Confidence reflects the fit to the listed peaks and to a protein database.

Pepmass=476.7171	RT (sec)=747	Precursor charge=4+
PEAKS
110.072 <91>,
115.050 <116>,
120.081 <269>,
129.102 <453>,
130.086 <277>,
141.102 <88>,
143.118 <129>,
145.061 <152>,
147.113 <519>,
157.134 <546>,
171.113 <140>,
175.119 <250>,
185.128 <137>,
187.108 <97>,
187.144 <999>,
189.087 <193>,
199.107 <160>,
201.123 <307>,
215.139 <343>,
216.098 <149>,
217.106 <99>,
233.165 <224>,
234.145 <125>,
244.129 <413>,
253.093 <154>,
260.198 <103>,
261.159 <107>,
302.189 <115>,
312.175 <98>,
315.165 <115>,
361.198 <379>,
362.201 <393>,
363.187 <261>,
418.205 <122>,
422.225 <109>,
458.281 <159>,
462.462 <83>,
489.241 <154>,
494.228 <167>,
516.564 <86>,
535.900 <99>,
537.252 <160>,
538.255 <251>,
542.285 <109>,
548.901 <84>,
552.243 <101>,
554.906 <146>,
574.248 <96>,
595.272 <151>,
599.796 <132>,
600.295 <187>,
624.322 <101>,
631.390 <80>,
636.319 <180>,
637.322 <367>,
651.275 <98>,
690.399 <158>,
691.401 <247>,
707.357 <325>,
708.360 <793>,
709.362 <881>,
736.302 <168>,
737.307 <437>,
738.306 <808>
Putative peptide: ALDHDDRDEK(+114.04)TMSEK, 90%
Calculated monoisotopic mass: 1902.8378 Da
Share of listed intensity explained: 18%
Measured neutral mass: 1902.839 Da
Order not shown by the fragments: A1-L2, D3-D5, D6-K10, S13-E14
Fragment assignments:
  110.072 immonium H
  129.102 y1-H2O
  130.086 y1-NH3
  147.113 y1
  157.134 a2
  185.128 b2
  363.187 y3
  494.228 y4
  552.243 b5
  595.272 y5
Probably mixed in: SGVAVDTSSK [z=2] - b2 145.061, y2 234.145, b3 244.129, b4 315.165, y4 422.225, y5 537.252, y6 636.319, y7 707.357

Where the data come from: The origin of the sample is Phaffia rhodozyma. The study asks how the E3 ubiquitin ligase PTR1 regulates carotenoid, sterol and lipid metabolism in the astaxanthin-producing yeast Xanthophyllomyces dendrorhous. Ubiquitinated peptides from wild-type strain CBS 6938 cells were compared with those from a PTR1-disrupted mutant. The sample: strain: CBS 6938; material: cells; time: 12 h culture; extract: K-ε-GG ubiquitin remnant peptide enrichment. For digestion, trypsin was used. How were the spectra acquired? On Q Exactive HF-X, using HCD.